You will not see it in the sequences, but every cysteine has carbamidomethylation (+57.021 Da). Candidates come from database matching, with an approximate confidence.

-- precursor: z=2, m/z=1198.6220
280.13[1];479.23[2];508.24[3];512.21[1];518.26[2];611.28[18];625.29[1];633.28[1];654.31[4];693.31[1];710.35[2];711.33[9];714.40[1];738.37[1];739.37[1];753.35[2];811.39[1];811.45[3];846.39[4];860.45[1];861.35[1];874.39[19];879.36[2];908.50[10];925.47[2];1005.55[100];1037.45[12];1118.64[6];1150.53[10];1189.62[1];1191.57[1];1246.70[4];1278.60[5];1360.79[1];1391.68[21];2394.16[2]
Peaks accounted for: 714.40 y6, 811.45 y7 +P, 908.50 y8 +P, 1005.55 y9 +P, 1118.64 y10 +L, 1246.70 y11 +Q, 654.31 b6, 711.33 b7 +G, 874.39 b8 +Y, 1037.45 b9 +Y, 1150.53 b10 +L, 1278.60 b11 +Q, 1391.68 b12 +L, 508.24 b5-H2O, 846.39 a8, 1189.62 precursor-H2O^2+, 512.21 int QGYY, 518.26 int PPPPE, 633.28 int PPPPED
Call: [Gln->pyro-Glu]-QALTEQGYYLQLPPPPEDLLK
Estimated confidence: secure
PTMs: cyclisation to pyroglutamate on the N-terminus
Molecular formula: C112H170N24O34
Share of listed intensity explained: 84%
Backbone bonds with an ion: 10 of 20
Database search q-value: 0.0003
From protein: Protein YcgL (ycgL, P0AB45)
Location: 73-93
Species: Escherichia coli
Measured neutral mass: 2395.229 Da

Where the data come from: The sample originates from Escherichia coli. Experimental condition: run type: fraction series; extract: tryptic digest, SCX StageTip fractionation; fraction: SCX fraction 1. Protein cleavage by trypsin. The peptides were measured on timsTOF Pro.